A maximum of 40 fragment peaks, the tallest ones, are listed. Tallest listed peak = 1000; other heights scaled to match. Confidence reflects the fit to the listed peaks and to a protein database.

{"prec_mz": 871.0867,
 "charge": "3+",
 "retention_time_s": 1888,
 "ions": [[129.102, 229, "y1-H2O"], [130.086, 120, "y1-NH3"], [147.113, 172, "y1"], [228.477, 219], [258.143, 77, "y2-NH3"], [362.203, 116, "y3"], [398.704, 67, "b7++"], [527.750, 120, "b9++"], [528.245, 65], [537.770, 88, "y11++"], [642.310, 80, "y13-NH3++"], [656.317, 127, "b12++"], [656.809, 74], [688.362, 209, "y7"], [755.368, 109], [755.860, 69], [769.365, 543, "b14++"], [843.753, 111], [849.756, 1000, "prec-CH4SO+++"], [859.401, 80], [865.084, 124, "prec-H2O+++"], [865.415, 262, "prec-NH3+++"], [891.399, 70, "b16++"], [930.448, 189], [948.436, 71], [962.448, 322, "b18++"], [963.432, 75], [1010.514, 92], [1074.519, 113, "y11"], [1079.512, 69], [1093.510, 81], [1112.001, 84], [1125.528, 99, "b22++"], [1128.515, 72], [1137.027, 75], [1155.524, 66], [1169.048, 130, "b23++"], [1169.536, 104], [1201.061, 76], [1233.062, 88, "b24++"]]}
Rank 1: RARGPEEEEIGSPEPM[Oxidation]AAPASASQK
Posterior probability: 90%
Molecular formula: C107H175N33O41S | Calculated monoisotopic mass: 2610.2344 Da | Share of listed intensity explained: 70% | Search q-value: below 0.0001 | Source protein: Kinesin-like protein KIF22 (KIF22, Q14807) | Protein positions: 401-425 | Organism: Homo sapiens

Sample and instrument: The biological material was derived from Homo sapiens. Recorded for this sample: strain: HEK-293T; material: nuclear extract; extract: mNeonGreen-Trap immunoprecipitation. Protease: trypsin. Peptides were fragmented with HCD and the spectra were recorded on Orbitrap Exploris 480.